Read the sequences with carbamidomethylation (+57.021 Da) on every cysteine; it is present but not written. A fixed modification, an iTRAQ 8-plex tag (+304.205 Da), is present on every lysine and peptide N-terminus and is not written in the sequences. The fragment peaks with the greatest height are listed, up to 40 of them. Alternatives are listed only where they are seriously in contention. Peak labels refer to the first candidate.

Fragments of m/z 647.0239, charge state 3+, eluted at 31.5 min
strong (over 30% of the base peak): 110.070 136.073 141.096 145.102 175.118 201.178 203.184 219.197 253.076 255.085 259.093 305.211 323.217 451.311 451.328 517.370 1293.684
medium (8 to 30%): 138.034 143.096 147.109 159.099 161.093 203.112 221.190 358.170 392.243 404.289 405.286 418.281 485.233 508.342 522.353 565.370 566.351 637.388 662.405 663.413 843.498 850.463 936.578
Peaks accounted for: 451.311 y1 +K; 522.353 y2 +A; 850.463 b5-H2O; 136.073 Y immonium; 305.211 intact tag
Peptide call: IASEYSDVFTAK, 60%

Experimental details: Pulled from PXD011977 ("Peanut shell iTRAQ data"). Taxon: Arachis hypogaea. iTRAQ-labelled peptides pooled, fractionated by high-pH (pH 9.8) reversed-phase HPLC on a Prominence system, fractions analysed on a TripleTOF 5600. Conditions of this sample: run type: fraction series; material: shell; extract: high-pH reversed-phase peptide fraction; itraq channels: mixed treatment conditions. Proteolysis was carried out with trypsin. Data acquired on TripleTOF 5600.